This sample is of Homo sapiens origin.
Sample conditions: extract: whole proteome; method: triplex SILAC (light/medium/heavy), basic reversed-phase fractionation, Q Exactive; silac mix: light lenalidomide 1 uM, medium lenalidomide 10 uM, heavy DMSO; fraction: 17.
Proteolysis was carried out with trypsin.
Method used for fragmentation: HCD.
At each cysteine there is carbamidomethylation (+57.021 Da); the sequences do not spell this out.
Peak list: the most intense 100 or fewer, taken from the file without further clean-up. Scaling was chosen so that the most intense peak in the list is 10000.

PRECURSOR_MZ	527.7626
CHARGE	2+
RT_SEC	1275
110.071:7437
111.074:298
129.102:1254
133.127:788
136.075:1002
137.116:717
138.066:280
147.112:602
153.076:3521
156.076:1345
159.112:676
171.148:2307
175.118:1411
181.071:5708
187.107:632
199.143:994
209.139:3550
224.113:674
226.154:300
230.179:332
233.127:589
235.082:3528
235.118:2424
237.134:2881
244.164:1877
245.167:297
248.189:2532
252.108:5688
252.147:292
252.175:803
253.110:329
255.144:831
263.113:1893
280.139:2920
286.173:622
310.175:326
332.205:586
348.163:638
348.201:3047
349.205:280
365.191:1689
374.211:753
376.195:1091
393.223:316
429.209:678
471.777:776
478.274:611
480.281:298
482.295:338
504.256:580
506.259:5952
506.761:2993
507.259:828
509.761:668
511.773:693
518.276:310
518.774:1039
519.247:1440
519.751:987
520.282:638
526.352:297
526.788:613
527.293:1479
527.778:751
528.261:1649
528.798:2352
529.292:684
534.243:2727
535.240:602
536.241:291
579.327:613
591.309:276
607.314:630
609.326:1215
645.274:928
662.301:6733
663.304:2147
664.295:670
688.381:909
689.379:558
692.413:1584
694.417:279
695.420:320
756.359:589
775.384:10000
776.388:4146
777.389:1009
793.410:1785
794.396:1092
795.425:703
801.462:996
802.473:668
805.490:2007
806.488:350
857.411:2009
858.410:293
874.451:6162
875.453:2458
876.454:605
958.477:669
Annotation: 110.071 immonium H, 111.074 immonium H 13C, 153.076 a1, 175.118 y1, 181.071 b1, 252.147 a2, 280.139 b2, 374.211 y3, 393.223 b3, 504.256 b4-NH3, 519.247 prec-NH3++, 519.751 prec-NH3++ 13C, 534.243 y4, 645.274 y5-NH3, 662.301 y5, 663.304 y5 13C, 775.384 y6, 776.388 y6 13C, 777.389 y6 13C2, 874.451 y7, 875.453 y7 13C, 876.454 y7 13C2
Rank 1: (+43.01)-HVLQCQAR (0.99)
Mods: carbamylation on the N-terminus
Elemental formula: C42H71N17O13S
Calculated mass: 1053.5138 Da
Mass error: -3.0 ppm
Matched intensity: 41%
From protein: Intercellular adhesion molecule 3 (ICAM3, P32942)
Location: 419-426
Taxon: Homo sapiens
Observed mass: 1053.511 Da